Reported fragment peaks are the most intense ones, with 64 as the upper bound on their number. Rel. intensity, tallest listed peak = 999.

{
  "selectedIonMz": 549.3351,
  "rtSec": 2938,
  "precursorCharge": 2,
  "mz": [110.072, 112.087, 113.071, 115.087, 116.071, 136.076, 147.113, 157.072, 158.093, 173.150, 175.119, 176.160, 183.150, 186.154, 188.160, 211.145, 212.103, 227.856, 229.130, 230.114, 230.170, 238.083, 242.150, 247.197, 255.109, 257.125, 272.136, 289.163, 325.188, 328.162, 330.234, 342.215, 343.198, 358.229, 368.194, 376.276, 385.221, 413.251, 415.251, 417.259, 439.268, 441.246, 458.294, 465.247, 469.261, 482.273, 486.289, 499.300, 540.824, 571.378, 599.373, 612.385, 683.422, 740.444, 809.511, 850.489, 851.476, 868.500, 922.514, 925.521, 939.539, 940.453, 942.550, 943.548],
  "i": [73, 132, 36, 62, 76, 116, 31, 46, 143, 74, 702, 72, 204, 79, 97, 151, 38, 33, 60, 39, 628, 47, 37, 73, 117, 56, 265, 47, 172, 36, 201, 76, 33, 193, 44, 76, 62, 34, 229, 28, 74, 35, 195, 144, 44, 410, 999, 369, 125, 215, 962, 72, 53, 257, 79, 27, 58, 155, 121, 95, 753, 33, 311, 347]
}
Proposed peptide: [+229.1629]-QGAIPLNR
Estimated probability: 0.99
Modified residues: a TMT 6/10/11-plex tag on the N-terminus; Error: +0.1 ppm; Explained intensity: 66%; Bond coverage: 6 of 7; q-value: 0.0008; Protein match: Complex I intermediate-associated protein 30, mitochondrial (NdufAF1, Q9VAI1); Taxon: Drosophila melanogaster; Precursor neutral mass: 1096.656 Da; Order not fixed by the main ion series: P5-L6
Labelled peaks: 112.087 -> imm(R-17), 158.093 -> y1-17, 175.119 -> y1, 183.150 -> internal IP-28, 211.145 -> internal IP, 230.170 -> tag ion, 242.150 -> internal GAI, 272.136 -> y2-17, 289.163 -> y2, 325.188 -> internal PLN, 330.234 -> a1, 342.215 -> y6^2, 358.229 -> b1, 385.221 -> y3-17, 415.251 -> b2, 458.294 -> a3, 469.261 -> b3-17, 482.273 -> y4-17, 486.289 -> b3, 499.300 -> y4, 540.824 -> parent-17^2, 571.378 -> a4, 599.373 -> b4, 612.385 -> y5, 683.422 -> y6, 740.444 -> y7, 809.511 -> b6

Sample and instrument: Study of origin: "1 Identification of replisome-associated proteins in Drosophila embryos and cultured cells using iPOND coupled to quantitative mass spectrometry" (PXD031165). Sample source (organism): Drosophila melanogaster. The sample: extract: iPOND streptavidin pull-down of EdU-labelled nascent chromatin; multiplexed conditions: EdU pulse and thymidine chase replicates. The digest was prepared with trypsin. These are HCD spectra.